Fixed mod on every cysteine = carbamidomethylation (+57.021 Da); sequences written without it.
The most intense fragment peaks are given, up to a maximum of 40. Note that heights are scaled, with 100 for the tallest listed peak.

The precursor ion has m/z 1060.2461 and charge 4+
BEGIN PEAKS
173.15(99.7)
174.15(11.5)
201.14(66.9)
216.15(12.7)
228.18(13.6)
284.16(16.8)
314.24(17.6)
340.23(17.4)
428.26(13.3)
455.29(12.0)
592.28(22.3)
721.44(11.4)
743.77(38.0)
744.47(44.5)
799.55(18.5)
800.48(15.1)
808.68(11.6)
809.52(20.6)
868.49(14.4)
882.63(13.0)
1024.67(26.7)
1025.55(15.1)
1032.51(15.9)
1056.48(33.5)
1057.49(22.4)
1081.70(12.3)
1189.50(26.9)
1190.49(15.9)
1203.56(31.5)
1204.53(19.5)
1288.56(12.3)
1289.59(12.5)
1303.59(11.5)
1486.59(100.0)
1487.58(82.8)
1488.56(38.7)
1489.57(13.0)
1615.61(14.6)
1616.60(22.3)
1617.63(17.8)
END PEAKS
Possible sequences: no peptide assigned
Observed mass: 4236.955 Da

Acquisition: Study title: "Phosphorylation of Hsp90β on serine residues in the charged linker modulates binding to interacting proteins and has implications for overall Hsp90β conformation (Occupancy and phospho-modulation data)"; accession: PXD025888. Taxon: Homo sapiens. Spectra from Orbitrap Fusion. Fragment m/z values are accurate only to about 0.5.